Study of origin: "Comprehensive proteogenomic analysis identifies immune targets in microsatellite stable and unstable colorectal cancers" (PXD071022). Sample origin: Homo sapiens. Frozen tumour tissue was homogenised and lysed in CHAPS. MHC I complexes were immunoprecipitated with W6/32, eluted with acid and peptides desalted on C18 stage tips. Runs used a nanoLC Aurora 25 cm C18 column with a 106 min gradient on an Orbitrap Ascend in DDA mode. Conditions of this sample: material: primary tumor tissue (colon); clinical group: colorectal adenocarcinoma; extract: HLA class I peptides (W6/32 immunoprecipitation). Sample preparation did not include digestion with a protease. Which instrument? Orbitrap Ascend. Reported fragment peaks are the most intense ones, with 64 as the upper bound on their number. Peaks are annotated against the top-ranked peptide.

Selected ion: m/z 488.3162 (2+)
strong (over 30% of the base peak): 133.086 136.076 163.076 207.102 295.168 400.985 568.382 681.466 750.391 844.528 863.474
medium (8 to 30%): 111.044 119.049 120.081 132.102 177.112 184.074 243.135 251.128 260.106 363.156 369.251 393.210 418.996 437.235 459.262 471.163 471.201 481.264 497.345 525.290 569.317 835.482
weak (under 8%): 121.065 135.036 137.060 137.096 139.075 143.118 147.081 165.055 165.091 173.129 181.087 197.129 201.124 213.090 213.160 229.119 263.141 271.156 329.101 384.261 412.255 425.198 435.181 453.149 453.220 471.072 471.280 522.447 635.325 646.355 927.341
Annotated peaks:
m/z 132.102: y1
m/z 136.076: immonium Y
m/z 295.168: y2
m/z 369.251: int(AALI)
m/z 384.261: b4
m/z 497.345: b5
m/z 568.382: b6
m/z 681.466: b7
m/z 844.528: b8
First choice: KAALIALYL
Est. probability: 0.99
Mods: none; Molecular formula: C48H82N10O11; Theoretical neutral mass: 974.6165 Da; Mass error: +1.4 ppm; Explained intensity: 32%; Cleavages seen: 5 of 8; Organism: Homo sapiens; Precursor neutral mass: 974.618 Da; Order not fixed by the main ion series: K1-L4